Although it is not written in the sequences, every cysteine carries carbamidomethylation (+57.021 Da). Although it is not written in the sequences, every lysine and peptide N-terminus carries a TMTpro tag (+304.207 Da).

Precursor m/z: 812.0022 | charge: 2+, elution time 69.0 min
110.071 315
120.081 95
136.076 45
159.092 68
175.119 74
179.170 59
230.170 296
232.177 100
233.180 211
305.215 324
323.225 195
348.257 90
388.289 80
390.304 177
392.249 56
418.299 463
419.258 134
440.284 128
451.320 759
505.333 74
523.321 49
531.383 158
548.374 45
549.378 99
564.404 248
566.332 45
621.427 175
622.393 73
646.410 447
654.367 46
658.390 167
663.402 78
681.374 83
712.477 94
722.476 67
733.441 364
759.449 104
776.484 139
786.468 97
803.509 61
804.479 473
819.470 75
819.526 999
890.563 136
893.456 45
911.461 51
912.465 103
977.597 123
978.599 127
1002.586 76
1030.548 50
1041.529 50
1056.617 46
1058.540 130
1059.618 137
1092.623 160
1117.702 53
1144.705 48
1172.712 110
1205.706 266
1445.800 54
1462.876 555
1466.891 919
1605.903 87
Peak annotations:
- 451.320: y1
- 564.404: y2
- 621.427: y3
- 722.476: y4
- 819.526: y5
- 890.563: y6
- 977.597: y7
- 1092.623: y8
- 1205.706: y9
- 418.299: b1
- 531.383: b2
- 646.410: b3
- 733.441: b4
- 804.479: b5
- 1002.586: b7
- 786.468: b5-H2O
- 390.304: a1
- 776.484: a5
- 305.215: intact tag
- 978.599: y7 isotope
Candidate: ILDSAPTGIK
Confidence: secure, 99%
Elemental formula: C61[13C]14H129N13[15N]4O21; Calculated mass: 1621.9900 Da; Precursor mass error: -0.1 ppm; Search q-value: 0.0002; Protein match: E3 ubiquitin-protein ligase MIB1 (Mib1, D3ZUV2); Taxon: Rattus norvegicus

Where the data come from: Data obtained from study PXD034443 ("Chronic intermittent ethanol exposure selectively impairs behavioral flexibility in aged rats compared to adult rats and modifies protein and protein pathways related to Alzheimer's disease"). Species: Rattus norvegicus. Sample details: material: hippocampus; time: aged (70 weeks old at start); tmt mix: ethanol gavage and water gavage rats; fraction: 10. The sample was digested using trypsin. Data acquired on Q Exactive HF.